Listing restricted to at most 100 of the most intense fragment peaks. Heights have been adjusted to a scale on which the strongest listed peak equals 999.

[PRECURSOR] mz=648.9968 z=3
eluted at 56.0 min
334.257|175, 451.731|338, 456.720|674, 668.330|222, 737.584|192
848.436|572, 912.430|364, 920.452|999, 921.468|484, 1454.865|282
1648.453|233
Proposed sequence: QFRPLYDIPFM[+15.9949]FQAR (confidence 0.60); alternatively anything else (confidence 0.40)
Explained peaks:
920.45,b7
456.72,y7^2+
848.44,y7-CH4SO
912.43,y7
451.73,b7-H2O^2+
668.33,y5

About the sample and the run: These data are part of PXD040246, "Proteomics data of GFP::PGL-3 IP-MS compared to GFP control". Sampled organism(s): Caenorhabditis elegans. Conditions of this sample: material: embryos; treatment: heat stress (26 °C); extract: GFP-Trap immunoprecipitation. Protease: trypsin. The instrument was Orbitrap Exploris 480, and the fragmentation method was HCD.